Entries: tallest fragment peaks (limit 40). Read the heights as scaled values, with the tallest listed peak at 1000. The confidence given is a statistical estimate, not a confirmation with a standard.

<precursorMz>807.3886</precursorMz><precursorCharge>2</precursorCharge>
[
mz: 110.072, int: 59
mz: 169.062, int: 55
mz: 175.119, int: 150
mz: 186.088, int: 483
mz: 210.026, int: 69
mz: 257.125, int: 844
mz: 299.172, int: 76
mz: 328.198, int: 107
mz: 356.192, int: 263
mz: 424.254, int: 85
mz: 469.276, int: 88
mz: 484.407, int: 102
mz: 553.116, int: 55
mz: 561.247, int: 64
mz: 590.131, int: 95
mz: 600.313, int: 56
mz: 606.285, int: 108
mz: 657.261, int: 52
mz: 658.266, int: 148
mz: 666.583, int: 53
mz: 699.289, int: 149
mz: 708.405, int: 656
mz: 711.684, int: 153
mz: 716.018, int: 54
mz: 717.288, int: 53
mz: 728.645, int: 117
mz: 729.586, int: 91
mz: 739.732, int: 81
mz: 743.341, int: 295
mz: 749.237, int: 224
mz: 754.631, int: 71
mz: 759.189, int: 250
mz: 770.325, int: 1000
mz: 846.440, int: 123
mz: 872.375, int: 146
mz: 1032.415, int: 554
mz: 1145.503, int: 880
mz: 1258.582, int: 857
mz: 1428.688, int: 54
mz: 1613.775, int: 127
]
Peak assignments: 175.119 [y1 +R], 606.285 [y5], 743.341 [y6 +H], 1032.415 [y8 +C[Carbamidomethyl]E], 1145.503 [y9 +L], 1258.582 [y10 +I], 1428.688 [y12 +AV], 186.088 [b2 +GQ], 257.125 [b3 +A], 356.192 [b4 +V], 469.276 [b5 +I], 169.062 [b2-17], 328.198 [a4], 1613.775 [parent], 299.172 [int. QAV], 110.072 [H immonium]
Putative peptide: GQAVILC[Carbamidomethyl]EHSNTER
Confidence: 99%
Modifications: carbamidomethylation on C7
Calculated monoisotopic mass: 1612.7628 Da
Intensity explained: 56%
Protein match: NGG1 interacting factor 3-like (Tb11.02.5000, Q384V6)
Taxon: Trypanosoma brucei

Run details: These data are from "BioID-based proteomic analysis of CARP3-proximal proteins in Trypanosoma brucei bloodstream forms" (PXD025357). The specimen is from Trypanosoma brucei. Conditions of this sample: material: cells; time: bloodstream form. Peptides were generated by digestion with trypsin. Spectrometer: Q Exactive. Charge deconvolution was applied to those fragments whose charge was readable.